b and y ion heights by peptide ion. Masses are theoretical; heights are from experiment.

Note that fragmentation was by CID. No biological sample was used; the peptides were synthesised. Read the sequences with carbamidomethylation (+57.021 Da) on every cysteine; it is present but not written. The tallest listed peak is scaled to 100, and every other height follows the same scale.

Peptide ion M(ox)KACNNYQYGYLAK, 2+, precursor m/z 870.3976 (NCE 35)
276.1376 13 b2+
331.2340 17 y3+
347.1747 23 b3+
449.6809 5 b7++
494.2973 23 y4+
503.2556 3 y8++
507.2054 9 b4+
551.3188 50 y5+
560.2771 2 y9++
595.2419 6 b9++
617.2986 10 y10++
621.2484 18 b5+
697.3139 20 y11++
705.2843 17 b11++
714.3821 55 y6+
735.2913 1 b6+
796.8799 13 y13++
797.3448 25 b13++
842.4407 44 y7+
898.3546 16 b7+
1005.5040 41 y8+
1026.4132 20 b8+
1119.5470 36 y9+
1189.4764 20 b9+
1233.5898 34 y10+
1246.4979 7 b10+
1393.6205 59 y11+
1409.5613 20 b11+
1464.6576 100 y12+
1522.6454 18 b12+
1592.7526 1 y13+
1593.6825 11 b13+

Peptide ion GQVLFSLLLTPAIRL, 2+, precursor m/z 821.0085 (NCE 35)
285.1557 1 b3+
288.2030 9 y2+
392.2580 2 y7++
398.2398 1 b4+
401.2871 2 y3+
448.8000 1 y8++
472.3242 1 y4+
505.3420 1 y9++
545.3082 4 b5+
569.3770 100 y5+
622.3923 1 y11++
632.3402 3 b6+
670.4246 74 y6+
678.9343 1 y12++
728.4685 7 y13++
745.4243 8 b7+
755.4612 54 b14++
783.5087 28 y7+
858.5084 14 b8+
896.5928 15 y8+
971.5924 47 b9+
1009.6768 2 y9+
1072.6401 59 b10+
1096.7089 4 y10+
1169.6929 1 b11+
1240.7300 2 b12+
1243.7772 5 y11+
1353.8141 7 b13+
1356.8613 1 y12+
1455.9297 1 y13+

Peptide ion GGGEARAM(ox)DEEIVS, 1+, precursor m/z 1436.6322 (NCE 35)
528.2525 6 b6+
599.2896 1 b7+
746.3250 4 b8+
838.3499 1 y7+
861.3519 100 b9+
909.3870 1 y8+
990.3945 25 b10+
1065.4882 3 y9+
1119.4371 32 b11+
1136.5253 69 y10+
1232.5212 16 b12+
1265.5677 2 y11+
1322.5892 16 y12+
1331.5896 51 b13+
1379.6107 2 y13+

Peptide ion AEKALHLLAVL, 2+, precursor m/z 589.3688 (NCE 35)
201.0870 2 b2+
231.1703 4 y2+
257.1552 1 b5++
302.2074 1 y3+
325.6847 1 b6++
329.1819 1 b3+
382.2267 2 b7++
400.2191 1 b4+
415.2915 2 y4+
425.2815 1 y8++
438.7687 6 b8++
474.2873 34 b9++
489.3289 5 y9++
513.3031 6 b5+
523.8215 100 b10++
528.3755 2 y5+
553.8502 1 y10++
650.3621 6 b6+
665.4344 6 y6+
763.4461 6 b7+
778.5186 1 y7+
849.5557 2 y8+
876.5302 11 b8+
947.5673 13 b9+
977.6506 2 y9+
1046.6357 2 b10+

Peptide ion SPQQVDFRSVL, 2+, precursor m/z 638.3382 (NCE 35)
185.0921 1 b2+
231.1703 3 y2+
311.1896 1 y5++
313.1506 2 b3+
318.2024 1 y3+
418.2372 1 y7++
441.2092 16 b4+
474.3035 18 y4+
479.7407 18 b8++
482.2665 1 y8++
523.2567 64 b9++
540.2776 24 b5+
546.2958 14 y9++
572.7909 100 b10++
594.8222 23 y10++
621.3719 43 y5+
655.3046 23 b6+
736.3988 53 y6+
802.3730 4 b7+
835.4672 32 y7+
958.4741 10 b8+
963.5258 24 y8+
1045.5061 10 b9+
1091.5844 8 y9+
1144.5746 3 b10+
1188.6372 1 y10+

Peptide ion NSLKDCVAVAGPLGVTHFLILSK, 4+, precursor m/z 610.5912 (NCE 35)
202.0822 1 b2+
222.1343 1 b4++
234.1448 1 y2+
286.5130 1 y7+++
287.2021 1 y5++
315.1663 1 b3+
347.2289 1 y3+
372.2255 1 y10+++
409.1973 3 b7++
409.9202 1 y11+++
429.2658 1 y7++
442.2711 4 y12+++
443.2613 1 b4+
444.7158 11 b8++
460.3130 1 y4+
461.2783 1 y13+++
484.9573 3 y14+++
494.2500 17 b9++
517.9801 6 y15+++
529.7686 21 b10++
541.6591 7 y16+++
558.2793 8 b11++
558.2882 8 b5+
573.3970 100 y5+
574.6819 3 y17+++
614.3766 1 y11++
662.9030 17 y12++
663.3477 17 b13++
666.3678 1 y19+++
691.4138 57 y13++
691.8585 57 b14++
698.3786 1 b20+++
709.0661 1 y20+++
718.3188 3 b6+
720.4655 1 y6+
726.9323 44 y14++
741.3927 1 b15++
746.7608 8 y21+++
765.0839 1 b22+++
775.7715 2 y22+++
776.4665 20 y15++
811.9850 14 y16++
817.3873 4 b7+
857.5244 1 y7+
860.4460 22 b17++
861.5193 1 y17++
888.4244 6 b8+
933.9802 1 b18++
958.5720 1 y8+
987.4928 1 b9+
990.5222 1 b19++
1057.6405 1 y9+
1115.5514 1 b11+
1147.1223 1 b22++

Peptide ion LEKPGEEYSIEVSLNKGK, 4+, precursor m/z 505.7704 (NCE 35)
147.1128 1 y1+
186.1181 1 b3++
187.1236 1 y5+++
204.1343 1 y2+
216.1343 2 y6+++
234.6445 1 b4++
243.1339 12 b2+
249.1571 1 y7+++
263.1552 1 b5++
280.1818 2 y5++
292.1713 1 y8+++
323.6978 11 y6++
327.6765 2 b6++
332.2292 1 y3+
358.8766 1 y10+++
371.2289 2 b3+
373.2320 19 y7++
392.1978 7 b7++
413.2311 10 y11+++
437.7533 13 y8++
446.2722 11 y4+
468.2816 1 b4+
473.7295 4 b8++
494.2953 15 y9++
499.2595 1 y13+++
517.2455 3 b9++
518.2666 1 y14+++
525.3031 1 b5+
537.8113 21 y10++
550.6176 14 y15+++
559.3562 14 y5+
573.7875 9 b10++
593.3159 100 y16+++
606.3157 1 b16+++
619.3430 32 y11++
625.3229 2 b17+++
636.3301 97 y17+++
638.3088 11 b11++
646.3882 29 y6+
654.3457 4 b6+
683.8643 11 y12++
687.8430 2 b12++
731.3590 2 b13++
745.4567 10 y7+
748.3856 1 y13++
776.8963 4 y14++
783.3883 6 b7+
787.9011 1 b14++
825.4227 44 y15++
844.9225 1 b15++
874.4993 4 y8+
889.4702 1 y16++
908.9700 1 b16++
946.4517 1 b8+
1033.4836 3 b9+
1074.6154 1 y10+
1146.5677 1 b10+
1275.6104 1 b11+
1366.7213 1 y12+
1461.7108 1 b13+

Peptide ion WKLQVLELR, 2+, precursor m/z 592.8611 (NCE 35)
175.1190 1 y1+
278.6657 1 b4++
288.2030 20 y2+
315.1815 16 b2+
315.2027 16 y5++
384.7420 1 b6++
417.2456 9 y3+
428.2656 15 b3+
435.7740 1 y7++
449.2633 1 b7++
499.8215 14 y8++
530.3297 17 y4+
556.3242 2 b4+
629.3981 17 y5+
655.3926 5 b5+
757.4567 35 y6+
768.4767 5 b6+
870.5407 100 y7+
897.5193 14 b7+
998.6357 2 y8+
1010.6033 4 b8+

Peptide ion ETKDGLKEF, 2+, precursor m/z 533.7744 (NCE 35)
166.0863 13 y1+
231.0975 16 b2+
266.1241 1 b5++
295.1288 14 y2+
322.6661 1 b6++
359.1925 3 b3+
386.7136 5 b7++
418.7292 31 y7++
423.2238 20 y3+
451.2349 56 b8++
469.2531 100 y8++
474.2195 8 b4+
536.3079 1 y4+
593.3293 28 y5+
644.3250 10 b6+
708.3563 30 y6+
772.4199 33 b7+
836.4512 12 y7+
901.4625 6 b8+
937.4989 1 y8+

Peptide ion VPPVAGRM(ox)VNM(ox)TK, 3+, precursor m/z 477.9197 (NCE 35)
147.1128 1 y1+
197.1284 7 b2+
198.1016 1 y3++
248.1605 1 y2+
255.1230 1 y4++
294.1812 1 b3+
304.6573 1 y5++
339.2083 1 b7++
378.1750 1 y6++
393.2496 1 b4+
395.1959 1 y3+
412.7260 7 b8++
462.2602 1 b9++
464.2867 1 b5+
484.7362 1 y8++
509.2388 1 y4+
520.2548 1 y9++
521.3082 1 b6+
569.7890 1 y10++
608.3073 1 y5+
618.3154 100 y11++
643.3232 1 b12++
666.8417 4 y12++
677.4093 1 b7+
755.3427 1 y6+
824.4447 1 b8+
911.4437 1 y7+
968.4652 1 y8+

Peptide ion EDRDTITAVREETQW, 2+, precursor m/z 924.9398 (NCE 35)
333.1557 1 y2+
401.1779 3 b3+
416.1958 1 b7++
434.2034 1 y3+
451.7143 1 b8++
474.2327 1 y7++
501.2485 1 b9++
516.2049 13 b4+
563.2460 1 y4+
579.2991 3 b10++
617.2526 1 b5+
643.8204 7 b11++
667.3409 1 y11++
692.2886 1 y5+
708.3417 13 b12++
730.3366 3 b6+
758.8655 4 b13++
802.9050 100 y13++
822.8948 17 b14++
848.3897 6 y6+
860.4185 49 y14++
902.4214 4 b8+
947.4581 4 y7+
1001.4898 7 b9+
1018.4952 7 y8+
1119.5430 11 y9+
1157.5909 1 b10+
1232.6270 5 y10+
1286.6335 1 b11+
1333.6747 29 y11+
1415.6761 1 b12+
1448.7015 6 y12+
1516.7238 1 b13+
1604.8027 1 y13+
1644.7823 1 b14+
1719.8297 1 y14+

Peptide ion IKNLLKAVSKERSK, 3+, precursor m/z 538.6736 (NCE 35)
234.1448 1 y2+
235.1603 1 b4++
242.1863 7 b2+
260.1479 1 y4++
324.1954 1 y5++
356.2292 3 b3+
367.7114 2 y6++
390.2459 3 y3+
391.2683 2 b7++
417.2456 3 y7++
440.8026 4 b8++
452.7642 7 y8++
469.3133 3 b4+
484.3186 2 b9++
516.8116 8 y9++
519.2885 8 y4+
548.3661 2 b10++
573.3537 12 y10++
582.3973 2 b5+
612.8873 3 b11++
629.8957 23 y11++
647.3835 3 y5+
686.9172 100 y12++
690.9379 2 b12++
710.4923 2 b6+
734.4155 16 y6+
734.4539 16 b13++
750.9647 23 y13++
781.5294 2 b7+
833.4839 4 y7+
880.5978 1 b8+
904.5211 4 y8+
967.6299 1 b9+
1032.6160 1 y9+
1095.7249 1 b10+
1145.7001 1 y10+
1224.7675 1 b11+
1258.7842 1 y11+

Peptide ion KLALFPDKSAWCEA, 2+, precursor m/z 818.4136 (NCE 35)
242.1863 1 b2+
313.2234 3 b3+
379.1282 8 y3+
393.2314 1 b7++
426.1895 12 y7++
426.3075 12 b4+
457.2789 1 b8++
532.2293 1 y9++
536.3135 1 b10++
565.2075 4 y4+
573.3759 50 b5+
605.7635 1 y10++
629.3531 1 b11++
636.2446 1 y5+
662.3055 1 y11++
670.4286 2 b6+
697.8241 1 y12++
709.3685 17 b12++
723.2767 3 y6+
754.3661 2 y13++
773.8898 37 b13++
785.4556 14 b7+
851.3716 14 y7+
913.5505 7 b8+
966.3986 4 y8+
1000.5826 3 b9+
1063.4513 100 y9+
1071.6198 15 b10+
1210.5198 35 y10+
1257.6990 27 b11+
1323.6038 8 y11+
1394.6409 12 y12+
1417.7296 2 b12+
1507.7250 5 y13+
1546.7722 1 b13+